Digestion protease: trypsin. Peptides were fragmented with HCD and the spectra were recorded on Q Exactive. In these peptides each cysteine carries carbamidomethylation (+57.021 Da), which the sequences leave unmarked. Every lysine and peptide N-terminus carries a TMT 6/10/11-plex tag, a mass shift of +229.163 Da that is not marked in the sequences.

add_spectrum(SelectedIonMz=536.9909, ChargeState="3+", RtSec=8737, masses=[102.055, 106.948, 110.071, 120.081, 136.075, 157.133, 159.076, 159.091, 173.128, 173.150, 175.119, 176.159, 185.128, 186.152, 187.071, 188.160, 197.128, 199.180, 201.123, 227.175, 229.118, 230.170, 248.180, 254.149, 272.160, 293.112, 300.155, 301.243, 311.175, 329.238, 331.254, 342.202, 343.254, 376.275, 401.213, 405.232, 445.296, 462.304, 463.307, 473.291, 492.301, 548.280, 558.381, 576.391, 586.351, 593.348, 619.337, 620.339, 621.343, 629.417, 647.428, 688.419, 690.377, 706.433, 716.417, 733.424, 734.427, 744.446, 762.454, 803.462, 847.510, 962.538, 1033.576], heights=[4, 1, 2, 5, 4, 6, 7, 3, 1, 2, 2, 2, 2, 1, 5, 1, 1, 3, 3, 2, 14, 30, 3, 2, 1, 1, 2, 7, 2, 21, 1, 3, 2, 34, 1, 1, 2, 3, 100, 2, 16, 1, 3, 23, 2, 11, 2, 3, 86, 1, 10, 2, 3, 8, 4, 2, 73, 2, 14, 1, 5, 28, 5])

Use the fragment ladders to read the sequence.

The precursor's neutral mass is 1607.951 Da, given m/z 536.9909 and charge 3+.

y ladder as read from the C-terminus, with water plus a proton (19.018) as the base:
y1 376.275: +357.257 = K(+229.16)
y2 463.307: +87.032 = S
y3 576.391: +113.084 = L/I
y4 647.428: +71.037 = A
y5 762.454: +115.026 = D
What remains between the final y ion and the whole peptide (MH+)? 846.50 = residues left unassigned

Starting from a proton (1.007), the b series reads from the N-terminus:
b1 329.238: +328.231 = V with the terminal +229.16
b2 492.301: +163.063 = Y
b3 621.343: +129.042 = E
b4 734.427: +113.084 = L/I
b5 847.510: +113.083 = L/I
b6 962.538: +115.028 = D
b7 1033.576: +71.038 = A
Last b -> MH+ - H2O (whole peptide): 557.37 = residues left unassigned

Peptide match VYELIDALSK; calc. mass 1607.954 Da. The mass differences alone cannot distinguish L from I.

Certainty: 0.99
Fragment assignments: 463.307 y2; 621.343 b3; 734.427 b4; 376.275 y1; 230.170 whole tag; 962.538 b6; 576.391 y3; 329.238 b1; 492.301 b2; 229.118 internal ID; 762.454 y5; 593.348 a3; 647.428 y4; 706.433 a4; 301.243 a1; 159.076 internal DA-CO; 157.133 internal AL-CO; 1033.576 b7; 847.510 b5; 187.071 internal DA; 102.055 imm(E); 716.417 b4-H2O; 136.075 imm(Y); 342.202 internal LID; 199.180 internal LI-CO; 201.123 internal LS; 558.381 y3-H2O; 445.296 y2-H2O; 227.175 internal LI; 744.446 y5-H2O; 300.155 internal IDA; 254.149 internal ALS-H2O; 185.128 internal AL; 629.417 y4-H2O; 293.112 internal YE; 272.160 internal ALS; 173.128 internal LS-CO